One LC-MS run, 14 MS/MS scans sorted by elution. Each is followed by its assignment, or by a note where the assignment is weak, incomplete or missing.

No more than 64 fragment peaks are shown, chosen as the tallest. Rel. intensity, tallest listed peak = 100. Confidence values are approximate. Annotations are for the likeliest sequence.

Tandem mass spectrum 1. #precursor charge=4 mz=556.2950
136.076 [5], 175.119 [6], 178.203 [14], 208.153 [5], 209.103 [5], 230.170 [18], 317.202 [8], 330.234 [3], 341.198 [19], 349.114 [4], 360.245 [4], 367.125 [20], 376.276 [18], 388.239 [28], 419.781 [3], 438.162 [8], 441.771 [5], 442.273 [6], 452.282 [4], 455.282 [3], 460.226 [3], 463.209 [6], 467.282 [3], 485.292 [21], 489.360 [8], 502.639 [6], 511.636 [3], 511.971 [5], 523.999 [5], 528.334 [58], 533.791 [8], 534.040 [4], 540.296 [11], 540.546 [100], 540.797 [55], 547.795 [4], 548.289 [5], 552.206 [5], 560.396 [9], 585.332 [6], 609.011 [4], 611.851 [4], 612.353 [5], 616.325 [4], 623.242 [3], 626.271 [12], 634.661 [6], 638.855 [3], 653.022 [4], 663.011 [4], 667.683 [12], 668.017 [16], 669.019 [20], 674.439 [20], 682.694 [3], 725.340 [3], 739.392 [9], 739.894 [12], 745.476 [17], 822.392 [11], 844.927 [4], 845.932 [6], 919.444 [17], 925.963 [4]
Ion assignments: immonium Y = 136.076 | y1 = 175.119 | cleaved tag = 230.170 | y8(2+) = 460.226 | y4 = 463.209 | precursor-64(4+) = 540.296 | b3-18 = 612.353 | y5 = 626.271 | y9(2+) = 638.855 | y6 = 725.340 | y11(2+) = 739.392 | y11(2+) isotope = 739.894 | y7 = 822.392 | y8 = 919.444
Proposed sequence: [+229.1629]-M[+15.9949]RPDNSK[+229.1629]PPVYGAC[+57.0215]R (prob. 90%)

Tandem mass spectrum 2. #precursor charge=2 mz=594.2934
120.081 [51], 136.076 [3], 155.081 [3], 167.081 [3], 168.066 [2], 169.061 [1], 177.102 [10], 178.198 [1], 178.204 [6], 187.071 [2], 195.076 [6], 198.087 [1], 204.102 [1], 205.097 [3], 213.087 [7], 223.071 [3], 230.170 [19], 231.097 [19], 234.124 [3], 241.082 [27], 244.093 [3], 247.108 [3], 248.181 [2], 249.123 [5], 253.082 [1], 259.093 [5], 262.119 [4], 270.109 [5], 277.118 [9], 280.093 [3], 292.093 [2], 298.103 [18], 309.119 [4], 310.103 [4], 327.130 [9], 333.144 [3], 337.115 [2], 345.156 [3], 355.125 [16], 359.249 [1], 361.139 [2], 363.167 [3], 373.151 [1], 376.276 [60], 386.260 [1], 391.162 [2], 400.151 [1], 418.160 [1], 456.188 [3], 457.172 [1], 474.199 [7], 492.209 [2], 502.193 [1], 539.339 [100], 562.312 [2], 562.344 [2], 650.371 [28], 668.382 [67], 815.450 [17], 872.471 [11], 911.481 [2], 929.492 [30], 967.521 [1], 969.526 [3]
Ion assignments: immonium F = 120.081 | immonium Y = 136.076 | int(EG-18) = 169.061 | int(GF-28) = 177.102 | int(EG) = 187.071 | int(GF) = 205.097 | cleaved tag = 230.170 | a2 = 231.097 | b2-18 = 241.082 | int(EGG) = 244.093 | int(FE-28) = 249.123 | b2 = 259.093 | int(GGF) = 262.119 | int(FE) = 277.118 | b3-18 = 298.103 | b4-18 = 355.125 | y1-17 = 359.249 | y1 = 376.276 | int(EGGF) = 391.162 | b5-18 = 502.193 | y2 = 539.339 | y3-18 = 650.371 | y3 = 668.382 | y4 = 815.450 | y5 = 872.471 | y6-18 = 911.481 | y6 = 929.492
Proposed sequence: EEGGFEYK[+229.1629] (prob. 99%)

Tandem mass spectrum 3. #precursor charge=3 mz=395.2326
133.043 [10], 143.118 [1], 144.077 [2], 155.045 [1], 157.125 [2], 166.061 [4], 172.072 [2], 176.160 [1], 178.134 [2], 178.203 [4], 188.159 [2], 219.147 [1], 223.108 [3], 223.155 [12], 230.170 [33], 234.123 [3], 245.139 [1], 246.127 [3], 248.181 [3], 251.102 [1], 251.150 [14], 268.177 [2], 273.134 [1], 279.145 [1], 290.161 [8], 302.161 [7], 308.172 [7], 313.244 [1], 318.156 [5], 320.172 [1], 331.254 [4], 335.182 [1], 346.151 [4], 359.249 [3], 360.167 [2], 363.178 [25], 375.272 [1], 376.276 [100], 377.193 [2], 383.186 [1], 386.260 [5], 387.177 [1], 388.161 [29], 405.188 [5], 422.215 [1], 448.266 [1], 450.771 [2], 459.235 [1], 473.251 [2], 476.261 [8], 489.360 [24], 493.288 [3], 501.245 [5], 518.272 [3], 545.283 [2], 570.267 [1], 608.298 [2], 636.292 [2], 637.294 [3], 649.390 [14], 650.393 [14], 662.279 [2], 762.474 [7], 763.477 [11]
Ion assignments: immonium C(cam) = 133.043 | a2 = 144.077 | b2-17 = 155.045 | b2 = 172.072 | cleaved tag = 230.170 | int(GIH) = 308.172 | y1-17 = 359.249 | y1 = 376.276 | b4-17 = 405.188 | b4 = 422.215 | y2 = 489.360 | b5-17 = 518.272 | y3 = 649.390 | y4 = 762.474
Proposed sequence: NGIHLC[+57.0215]LK[+229.1629] (prob. 99%)

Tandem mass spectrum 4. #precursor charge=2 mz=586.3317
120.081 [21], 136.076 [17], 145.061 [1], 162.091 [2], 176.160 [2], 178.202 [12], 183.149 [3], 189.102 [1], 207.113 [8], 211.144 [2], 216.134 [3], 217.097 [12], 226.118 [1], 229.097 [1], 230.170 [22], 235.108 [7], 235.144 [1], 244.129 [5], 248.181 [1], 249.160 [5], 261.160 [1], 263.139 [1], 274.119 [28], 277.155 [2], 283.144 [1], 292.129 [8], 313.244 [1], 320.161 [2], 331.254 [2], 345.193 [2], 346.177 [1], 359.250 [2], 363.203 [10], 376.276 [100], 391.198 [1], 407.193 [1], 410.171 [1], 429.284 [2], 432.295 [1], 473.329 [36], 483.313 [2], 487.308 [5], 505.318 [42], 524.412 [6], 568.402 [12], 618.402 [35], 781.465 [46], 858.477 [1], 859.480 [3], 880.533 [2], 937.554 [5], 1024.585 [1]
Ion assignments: immonium F = 120.081 | immonium Y = 136.076 | int(SG) = 145.061 | a2 = 207.113 | b2-18 = 217.097 | int(SGV-18) = 226.118 | cleaved tag = 230.170 | b2 = 235.108 | int(VY-28) = 235.144 | int(SGV) = 244.129 | int(YL-28) = 249.160 | int(VY) = 263.139 | b3-18 = 274.119 | int(YL) = 277.155 | b3 = 292.129 | int(GVY) = 320.161 | y1-17 = 359.250 | a4 = 363.203 | y1 = 376.276 | b4 = 391.198 | int(SGVY) = 407.193 | y2-18 = 487.308 | y2 = 505.318 | y3 = 618.402 | y4 = 781.465 | y5 = 880.533 | y6 = 937.554 | y7 = 1024.585
Proposed sequence: FSGVYLEK[+229.1629] (prob. 99%)

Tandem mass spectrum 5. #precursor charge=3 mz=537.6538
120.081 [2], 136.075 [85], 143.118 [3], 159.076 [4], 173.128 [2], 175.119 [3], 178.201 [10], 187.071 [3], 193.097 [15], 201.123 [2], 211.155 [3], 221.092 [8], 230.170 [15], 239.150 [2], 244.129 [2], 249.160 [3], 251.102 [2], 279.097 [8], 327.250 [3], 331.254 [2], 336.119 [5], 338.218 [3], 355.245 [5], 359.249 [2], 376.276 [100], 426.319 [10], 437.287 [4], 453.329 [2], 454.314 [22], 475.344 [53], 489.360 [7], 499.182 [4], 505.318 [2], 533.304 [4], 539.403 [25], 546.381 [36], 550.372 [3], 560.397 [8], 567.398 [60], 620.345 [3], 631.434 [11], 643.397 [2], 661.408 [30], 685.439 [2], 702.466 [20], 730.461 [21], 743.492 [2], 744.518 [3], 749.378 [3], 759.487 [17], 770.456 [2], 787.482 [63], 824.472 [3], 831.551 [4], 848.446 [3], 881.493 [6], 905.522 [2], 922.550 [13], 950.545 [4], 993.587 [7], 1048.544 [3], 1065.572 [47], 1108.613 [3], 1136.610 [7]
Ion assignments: b2-17(2+) = 120.081 | immonium Y = 136.075 | int(DA-28) = 159.076 | int(DA) = 187.071 | int(YG-28) = 193.097 | int(YG) = 221.092 | cleaved tag = 230.170 | b2-17 = 239.150 | int(YD-28) = 251.102 | int(YD) = 279.097 | a3 = 327.250 | int(GYD) = 336.119 | b3-17 = 338.218 | b3 = 355.245 | y1-17 = 359.249 | y1 = 376.276 | a4 = 426.319 | b4-17 = 437.287 | b4 = 454.314 | y2 = 475.344 | int(YGYD) = 499.182 | a5 = 539.403 | y3 = 546.381 | b5-17 = 550.372 | b5 = 567.398 | y9-17(2+) = 620.345 | y4-18 = 643.397 | y4 = 661.408 | a6 = 702.466 | b6 = 730.461 | a7 = 759.487 | b7-17 = 770.456 | b7 = 787.482 | y5 = 824.472 | y6 = 881.493 | a8 = 922.550 | b8 = 950.545 | b9-17 = 1048.544 | b9 = 1065.572 | a10 = 1108.613 | b10 = 1136.610
Proposed sequence: RVVVLYGYDAVK[+229.1629] (prob. 99%)

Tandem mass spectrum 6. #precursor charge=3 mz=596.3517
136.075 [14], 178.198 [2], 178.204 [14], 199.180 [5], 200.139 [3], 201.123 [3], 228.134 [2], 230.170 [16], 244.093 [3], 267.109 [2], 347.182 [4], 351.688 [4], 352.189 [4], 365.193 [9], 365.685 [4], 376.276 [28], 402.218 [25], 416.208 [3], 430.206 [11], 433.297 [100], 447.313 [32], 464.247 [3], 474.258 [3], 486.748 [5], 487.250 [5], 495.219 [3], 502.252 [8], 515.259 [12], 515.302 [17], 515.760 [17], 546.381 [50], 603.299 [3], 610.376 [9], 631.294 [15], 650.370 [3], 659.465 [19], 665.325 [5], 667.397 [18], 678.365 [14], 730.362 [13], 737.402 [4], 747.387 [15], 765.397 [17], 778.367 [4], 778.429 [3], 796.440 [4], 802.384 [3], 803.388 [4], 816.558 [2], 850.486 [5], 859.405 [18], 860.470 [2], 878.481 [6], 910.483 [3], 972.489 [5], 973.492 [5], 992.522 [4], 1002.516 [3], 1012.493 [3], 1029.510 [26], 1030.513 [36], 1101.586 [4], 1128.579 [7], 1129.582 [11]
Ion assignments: a2 = 200.139 | b2 = 228.134 | cleaved tag = 230.170 | int(HE) = 267.109 | b3-18 = 347.182 | b3 = 365.193 | b6(2+) = 365.685 | y1 = 376.276 | b7(2+) = 430.206 | y2 = 433.297 | a4 = 474.258 | b8(2+) = 486.748 | b8(2+) isotope = 487.250 | int(HEVE) = 495.219 | b4 = 502.252 | b9(2+) = 515.259 | y3 = 546.381 | a5 = 603.299 | b5 = 631.294 | y4 = 659.465 | b6 = 730.362 | b7 = 859.405 | b8 = 972.489 | b8 isotope = 973.492 | b9-17 = 1012.493 | b9 = 1029.510 | b10 = 1128.579
Proposed sequence: NLHHEVELGVLLGK[+229.1629] (prob. 99%)

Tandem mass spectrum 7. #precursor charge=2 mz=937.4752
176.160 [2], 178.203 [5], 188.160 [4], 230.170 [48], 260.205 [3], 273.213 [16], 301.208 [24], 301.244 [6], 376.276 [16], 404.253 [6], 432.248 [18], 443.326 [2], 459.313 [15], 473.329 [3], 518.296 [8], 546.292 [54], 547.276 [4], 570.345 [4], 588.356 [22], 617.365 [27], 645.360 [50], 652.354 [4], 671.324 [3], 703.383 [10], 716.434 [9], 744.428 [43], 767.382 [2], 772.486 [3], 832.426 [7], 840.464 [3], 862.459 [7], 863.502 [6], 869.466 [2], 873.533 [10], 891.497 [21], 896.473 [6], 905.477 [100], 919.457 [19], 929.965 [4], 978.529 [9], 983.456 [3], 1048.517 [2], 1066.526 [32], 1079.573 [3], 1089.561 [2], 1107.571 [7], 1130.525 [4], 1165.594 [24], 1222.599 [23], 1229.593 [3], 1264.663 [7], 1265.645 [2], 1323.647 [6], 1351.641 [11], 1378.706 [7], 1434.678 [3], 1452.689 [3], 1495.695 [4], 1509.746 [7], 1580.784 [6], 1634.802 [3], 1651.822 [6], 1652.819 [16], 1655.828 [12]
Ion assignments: cleaved tag = 230.170 | y1 = 376.276 | y2-64 = 459.313 | y3-64 = 588.356 | y3 = 652.354 | y4-64 = 703.383 | y4 = 767.382 | precursor-64(2+) = 905.477 | a7 = 1079.573 | b7-18 = 1089.561 | b7 = 1107.571 | b8 = 1222.599 | a9 = 1323.647 | b9 = 1351.641 | b10-64 = 1434.678
Proposed sequence: YDGK[+229.1629]WEVDEM[+15.9949]K[+229.1629] (prob. 45%)

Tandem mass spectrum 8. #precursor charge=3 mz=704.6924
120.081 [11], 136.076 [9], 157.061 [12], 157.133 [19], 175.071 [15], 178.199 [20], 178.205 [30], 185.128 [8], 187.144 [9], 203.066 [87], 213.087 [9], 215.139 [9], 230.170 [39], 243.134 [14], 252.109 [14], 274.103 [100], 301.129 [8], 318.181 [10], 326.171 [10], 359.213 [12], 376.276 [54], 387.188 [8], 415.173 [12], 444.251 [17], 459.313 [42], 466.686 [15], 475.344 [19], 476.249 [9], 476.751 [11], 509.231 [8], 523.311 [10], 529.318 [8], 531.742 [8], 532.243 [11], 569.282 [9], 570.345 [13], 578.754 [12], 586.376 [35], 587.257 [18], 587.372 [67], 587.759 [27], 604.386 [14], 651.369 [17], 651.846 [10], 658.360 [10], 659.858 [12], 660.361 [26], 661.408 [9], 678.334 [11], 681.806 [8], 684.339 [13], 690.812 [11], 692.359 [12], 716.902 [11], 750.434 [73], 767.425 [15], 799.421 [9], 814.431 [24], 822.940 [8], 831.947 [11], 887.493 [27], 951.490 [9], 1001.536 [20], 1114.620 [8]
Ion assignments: immonium F = 120.081 | immonium Y = 136.076 | a2 = 175.071 | b2 = 203.066 | cleaved tag = 230.170 | b3 = 274.103 | int(LGF) = 318.181 | y1 = 376.276 | b4 = 387.188 | int(NHY) = 415.173 | y5-64(2+) = 444.251 | y2-64 = 459.313 | y5(2+) = 476.249 | y2 = 523.311 | y3-64 = 587.372 | y3 = 651.369 | y4-64 = 750.434 | y4 = 814.431 | y5-64 = 887.493 | y5 = 951.490 | y6-64 = 1001.536 | y7-64 = 1114.620
Proposed sequence: SDALETLGFLNHYQM[+15.9949]K[+229.1629] (prob. 99%)

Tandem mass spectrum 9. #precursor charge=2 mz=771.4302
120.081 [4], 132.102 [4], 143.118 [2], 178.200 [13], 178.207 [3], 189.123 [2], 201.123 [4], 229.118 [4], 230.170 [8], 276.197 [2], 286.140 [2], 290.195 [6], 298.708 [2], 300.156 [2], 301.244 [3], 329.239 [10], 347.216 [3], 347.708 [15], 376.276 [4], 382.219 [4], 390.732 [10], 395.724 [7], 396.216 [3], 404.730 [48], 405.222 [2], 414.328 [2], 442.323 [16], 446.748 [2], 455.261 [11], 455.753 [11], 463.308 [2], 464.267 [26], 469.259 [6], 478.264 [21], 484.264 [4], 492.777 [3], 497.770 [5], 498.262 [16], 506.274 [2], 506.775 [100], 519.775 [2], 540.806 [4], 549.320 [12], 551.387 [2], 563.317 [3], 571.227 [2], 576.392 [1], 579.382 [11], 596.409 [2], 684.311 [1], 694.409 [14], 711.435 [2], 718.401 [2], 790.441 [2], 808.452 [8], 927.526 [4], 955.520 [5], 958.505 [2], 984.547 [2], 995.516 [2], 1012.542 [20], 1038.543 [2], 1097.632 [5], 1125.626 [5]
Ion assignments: immonium F = 120.081 | y1 = 132.102 | y2 = 189.123 | int(VE-28) = 201.123 | int(VE) = 229.118 | cleaved tag = 230.170 | int(VEG) = 286.140 | y3-18 = 300.156 | a1 = 301.244 | b1 = 329.239 | a2 = 414.328 | b2 = 442.323 | b6-18(2+) = 469.259 | b6(2+) = 478.264 | b7-18(2+) = 497.770 | b7-17(2+) = 498.262 | b7(2+) = 506.775 | a3 = 551.387 | b8(2+) = 563.317 | b3 = 579.382 | b4 = 694.409 | b5-18 = 790.441 | b5 = 808.452 | a6 = 927.526 | b6 = 955.520 | a7 = 984.547 | b7-17 = 995.516 | b7 = 1012.542 | a8 = 1097.632 | b8 = 1125.626
Proposed sequence: [+229.1629]-VIHDNFGIVEGL (prob. 99%)

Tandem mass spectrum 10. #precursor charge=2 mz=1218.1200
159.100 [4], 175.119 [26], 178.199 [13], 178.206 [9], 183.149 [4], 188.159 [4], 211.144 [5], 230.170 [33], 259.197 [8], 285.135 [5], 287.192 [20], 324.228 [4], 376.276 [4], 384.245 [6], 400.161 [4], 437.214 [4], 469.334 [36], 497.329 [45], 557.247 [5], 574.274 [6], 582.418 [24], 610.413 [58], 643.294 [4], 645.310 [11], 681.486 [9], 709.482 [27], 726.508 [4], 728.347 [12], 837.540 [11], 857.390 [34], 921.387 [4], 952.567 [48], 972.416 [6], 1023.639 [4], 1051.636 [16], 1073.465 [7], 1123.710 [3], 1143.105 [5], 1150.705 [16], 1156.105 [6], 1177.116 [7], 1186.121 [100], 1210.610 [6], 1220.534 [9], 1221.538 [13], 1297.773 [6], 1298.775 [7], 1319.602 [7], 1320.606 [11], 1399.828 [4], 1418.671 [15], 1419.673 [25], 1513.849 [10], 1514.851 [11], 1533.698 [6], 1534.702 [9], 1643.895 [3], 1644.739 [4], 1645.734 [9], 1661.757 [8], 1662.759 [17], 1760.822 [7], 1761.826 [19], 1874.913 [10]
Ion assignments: y1 = 175.119 | int(PL-28) = 183.149 | int(PL) = 211.144 | cleaved tag = 230.170 | a1 = 259.197 | int(HF) = 285.135 | b1 = 287.192 | int(PLL) = 324.228 | b2 = 384.245 | int(HFD) = 400.161 | y3 = 437.214 | a3 = 469.334 | b3 = 497.329 | y4-17 = 557.247 | y4 = 574.274 | a4 = 582.418 | b4 = 610.413 | y5 = 645.310 | a5 = 681.486 | b5 = 709.482 | y6-64 = 728.347 | b6 = 837.540 | y7-64 = 857.390 | y7 = 921.387 | b7 = 952.567 | y8-64 = 972.416 | a8 = 1023.639 | b8 = 1051.636 | y9-64 = 1073.465 | b9 = 1150.705 | y10-64 = 1220.534 | y10-64 isotope = 1221.538 | b10 = 1297.773 | b10 isotope = 1298.775 | y11-64 = 1319.602 | y11-64 isotope = 1320.606 | y12-64 = 1418.671 | y12-64 isotope = 1419.673 | b12 = 1513.849 | b12 isotope = 1514.851 | y13-64 = 1533.698 | y13-64 isotope = 1534.702 | y14-64 = 1661.757 | y14-64 isotope = 1662.759 | y15-64 = 1760.822 | y15-64 isotope = 1761.826
Proposed sequence: [+229.1629]-GPLLVQDVVFTDEM[+15.9949]AHFDR selected as M+1 (prob. 99%)

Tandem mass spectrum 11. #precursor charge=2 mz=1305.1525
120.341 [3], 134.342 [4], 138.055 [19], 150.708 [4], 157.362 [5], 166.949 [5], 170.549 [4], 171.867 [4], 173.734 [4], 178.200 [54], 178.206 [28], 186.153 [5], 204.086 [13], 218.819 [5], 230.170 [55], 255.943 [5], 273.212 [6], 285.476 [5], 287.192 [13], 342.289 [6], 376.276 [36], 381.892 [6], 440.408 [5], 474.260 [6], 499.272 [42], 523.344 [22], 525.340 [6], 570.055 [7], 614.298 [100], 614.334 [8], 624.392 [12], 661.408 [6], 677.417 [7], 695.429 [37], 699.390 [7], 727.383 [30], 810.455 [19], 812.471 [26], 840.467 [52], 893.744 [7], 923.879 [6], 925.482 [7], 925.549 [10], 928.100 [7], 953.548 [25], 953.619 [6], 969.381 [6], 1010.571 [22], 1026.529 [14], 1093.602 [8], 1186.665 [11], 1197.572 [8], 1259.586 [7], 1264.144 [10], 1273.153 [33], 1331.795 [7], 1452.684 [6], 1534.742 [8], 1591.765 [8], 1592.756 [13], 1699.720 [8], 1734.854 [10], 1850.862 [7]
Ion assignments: cleaved tag = 230.170 | b1 = 287.192 | y1 = 376.276 | b3 = 499.272 | y2 = 523.344 | b4 = 614.298 | y3 = 624.392 | y4-18 = 677.417 | y4 = 695.429 | a5 = 699.390 | b5 = 727.383 | y5 = 810.455 | a6 = 812.471 | b6 = 840.467 | y6 = 925.482 | b7 = 953.548 | b8 = 1010.571 | y7 = 1026.529 | b9-64 = 1093.602 | b14-64 = 1734.854
Proposed sequence: [+229.1629]-GPDDLLLGM[+15.9949]FYDTDDATFK[+229.1629] selected as M+1 (prob. 99%)

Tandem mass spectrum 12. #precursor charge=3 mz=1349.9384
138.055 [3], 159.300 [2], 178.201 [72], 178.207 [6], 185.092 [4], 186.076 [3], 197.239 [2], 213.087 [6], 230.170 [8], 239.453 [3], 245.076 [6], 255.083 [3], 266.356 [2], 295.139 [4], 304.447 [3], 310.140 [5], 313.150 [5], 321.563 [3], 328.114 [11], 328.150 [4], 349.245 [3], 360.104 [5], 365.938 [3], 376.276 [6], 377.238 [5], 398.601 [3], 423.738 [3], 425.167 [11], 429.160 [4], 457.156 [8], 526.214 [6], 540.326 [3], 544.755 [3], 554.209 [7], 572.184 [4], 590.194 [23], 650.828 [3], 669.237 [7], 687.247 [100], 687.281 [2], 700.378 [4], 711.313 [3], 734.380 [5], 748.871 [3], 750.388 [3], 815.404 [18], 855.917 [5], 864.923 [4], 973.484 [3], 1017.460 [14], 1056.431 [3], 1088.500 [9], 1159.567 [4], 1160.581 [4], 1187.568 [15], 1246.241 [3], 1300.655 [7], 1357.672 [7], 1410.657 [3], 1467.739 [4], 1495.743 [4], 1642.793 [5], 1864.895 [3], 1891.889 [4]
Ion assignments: int(PS) = 185.092 | int(PD) = 213.087 | cleaved tag = 230.170 | y2-18 = 245.076 | int(PSQ-18) = 295.139 | int(PDP) = 310.140 | int(PSQ) = 313.150 | int(PDD) = 328.114 | a1 = 349.245 | y3-18 = 360.104 | b1 = 377.238 | int(PPDD) = 425.167 | int(PDDE) = 457.156 | b7(2+) = 544.755 | int(PPDDE) = 554.209 | y5-18 = 572.184 | y5 = 590.194 | b9(2+) = 650.828 | y6-18 = 669.237 | y6 = 687.247 | b3 = 700.378 | int(PDPSQW) = 711.313 | b4 = 815.404 | b13-18(2+) = 855.917 | b13(2+) = 864.923 | b6 = 1017.460 | b7 = 1088.500 | a8 = 1159.567 | a8 isotope = 1160.581 | b8 = 1187.568 | b9 = 1300.655 | b10 = 1357.672 | b14 = 1891.889
Proposed sequence: [+229.1629]-FWHDSDAVLGHFSYPDPSQWTDEELGIPPDDED selected as M+2 (prob. 90%)

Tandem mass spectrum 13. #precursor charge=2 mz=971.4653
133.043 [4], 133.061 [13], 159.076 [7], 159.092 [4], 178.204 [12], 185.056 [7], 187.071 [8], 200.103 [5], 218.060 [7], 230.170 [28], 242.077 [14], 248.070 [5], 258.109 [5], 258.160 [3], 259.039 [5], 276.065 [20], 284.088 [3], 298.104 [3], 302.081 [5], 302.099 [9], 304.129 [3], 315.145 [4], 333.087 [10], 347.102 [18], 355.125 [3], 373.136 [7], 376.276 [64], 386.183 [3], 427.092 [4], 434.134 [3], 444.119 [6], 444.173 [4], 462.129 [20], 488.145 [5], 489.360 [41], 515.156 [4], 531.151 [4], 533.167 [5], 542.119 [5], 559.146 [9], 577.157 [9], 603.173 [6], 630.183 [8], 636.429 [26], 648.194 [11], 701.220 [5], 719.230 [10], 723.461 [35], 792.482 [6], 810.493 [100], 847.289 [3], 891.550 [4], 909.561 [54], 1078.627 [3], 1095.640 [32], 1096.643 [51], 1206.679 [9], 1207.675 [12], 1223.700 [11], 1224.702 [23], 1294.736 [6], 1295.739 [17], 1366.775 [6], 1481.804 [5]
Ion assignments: immonium C(cam) = 133.043 | int(GE-28) = 159.076 | immonium W = 159.092 | int(GE) = 187.071 | int(AQ) = 200.103 | int(C[+57.0215]G) = 218.060 | cleaved tag = 230.170 | a2 = 248.070 | int(DAA) = 258.109 | b2 = 276.065 | int(GED-18) = 284.088 | int(GED) = 302.099 | int(QW) = 315.145 | b3 = 333.087 | int(C[+57.0215]GE) = 347.102 | int(GEDA) = 373.136 | y1 = 376.276 | int(AQW) = 386.183 | a4 = 434.134 | b4-18 = 444.119 | b4 = 462.129 | y2 = 489.360 | b5-18 = 559.146 | b5 = 577.157 | b6-18 = 630.183 | y3 = 636.429 | b6 = 648.194 | b7-18 = 701.220 | b7 = 719.230 | y4 = 723.461 | y5-18 = 792.482 | y5 = 810.493 | b8 = 847.289 | y6-18 = 891.550 | y6 = 909.561 | y7 = 1095.640 | y8-17 = 1206.679 | y8-17 isotope = 1207.675 | y8 = 1223.700 | y9 = 1294.736
Proposed sequence: DC[+57.0215]GEDAAQWVSSFLK[+229.1629] (prob. 99%)

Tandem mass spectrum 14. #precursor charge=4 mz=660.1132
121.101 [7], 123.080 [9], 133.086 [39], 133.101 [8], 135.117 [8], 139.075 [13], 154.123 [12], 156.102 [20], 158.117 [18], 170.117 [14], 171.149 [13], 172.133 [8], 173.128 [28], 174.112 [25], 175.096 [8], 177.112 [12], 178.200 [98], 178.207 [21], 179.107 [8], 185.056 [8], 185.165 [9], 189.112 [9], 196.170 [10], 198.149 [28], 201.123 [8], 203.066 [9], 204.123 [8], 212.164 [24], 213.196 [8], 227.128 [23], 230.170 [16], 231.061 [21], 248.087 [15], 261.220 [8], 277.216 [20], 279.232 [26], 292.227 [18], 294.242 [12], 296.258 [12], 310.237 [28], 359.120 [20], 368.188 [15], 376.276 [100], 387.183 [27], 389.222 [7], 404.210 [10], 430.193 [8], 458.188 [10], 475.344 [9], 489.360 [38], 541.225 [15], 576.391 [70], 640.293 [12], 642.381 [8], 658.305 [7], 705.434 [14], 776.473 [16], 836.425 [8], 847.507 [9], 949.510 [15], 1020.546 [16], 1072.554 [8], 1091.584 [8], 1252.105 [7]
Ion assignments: a2 = 203.066 | cleaved tag = 230.170 | b2 = 231.061 | b3 = 359.120 | y1 = 376.276 | a4 = 430.193 | b4 = 458.188 | y2 = 489.360 | b5-18 = 541.225 | y3 = 576.391 | b6-18 = 640.293 | b6 = 658.305 | y4 = 705.434 | y5 = 776.473 | y6 = 847.507
Proposed sequence: DDQVTVIGAGVTLHEALAAAESLK[+229.1629] (prob. 90%)

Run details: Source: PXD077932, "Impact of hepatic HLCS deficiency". This one is from Mus musculus. Sample conditions: run type: fraction series; material: liver; genotype: Hlcs floxed; time: 24 h fasted; tmt mix: eGFP-injected control and iCre-injected Hlcs liver knockout; fraction: 2. Protein digestion was performed with trypsin. Spectra from Orbitrap Fusion Lumos, fragmentation method HCD.